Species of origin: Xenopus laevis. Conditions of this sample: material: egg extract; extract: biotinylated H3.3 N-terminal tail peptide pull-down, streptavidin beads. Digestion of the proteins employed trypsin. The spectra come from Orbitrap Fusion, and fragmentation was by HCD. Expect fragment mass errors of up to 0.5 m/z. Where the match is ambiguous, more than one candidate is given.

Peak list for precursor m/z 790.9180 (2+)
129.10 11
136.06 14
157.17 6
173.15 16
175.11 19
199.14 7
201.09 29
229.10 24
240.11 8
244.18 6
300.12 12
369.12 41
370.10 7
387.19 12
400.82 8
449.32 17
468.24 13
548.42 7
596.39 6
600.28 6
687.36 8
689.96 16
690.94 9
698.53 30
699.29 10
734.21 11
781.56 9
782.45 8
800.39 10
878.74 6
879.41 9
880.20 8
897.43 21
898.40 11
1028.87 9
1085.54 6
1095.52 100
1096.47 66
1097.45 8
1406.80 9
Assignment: DLASVPTPLSPAEQR
Estimated probability: 99%
Modified residues: none
Chemical formula: C68H113N19O24
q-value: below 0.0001
Order not shown by the fragments: D1-L2, P6-T7, P11-Q14
Fragment annotation:
129.10 11 unknown
136.06 14 unknown
157.17 6 y1-H2O
173.15 16 unknown
175.11 19 y1
199.14 7 unknown
201.09 29 a2
229.10 24 b2
240.11 8 unknown
244.18 6 unknown
300.12 12 b3
369.12 41 b4-H2O
370.10 7 unknown
387.19 12 b4
400.82 8 y7++
449.32 17 y8++
468.24 13 b5-H2O
548.42 7 y10++
596.39 6 unknown
600.28 6 y5
687.36 8 y6
689.96 16 unknown
690.94 9 unknown
698.53 30 unknown
699.29 10 unknown
734.21 11 unknown
781.56 9 unknown
782.45 8 unknown
800.39 10 y7
878.74 6 unknown
879.41 9 y8-H2O
880.20 8 unknown
897.43 21 y8
898.40 11 y8 13C
1028.87 9 unknown
1085.54 6 unknown
1095.52 100 y10
1096.47 66 y10 13C
1097.45 8 unknown
1406.80 9 b14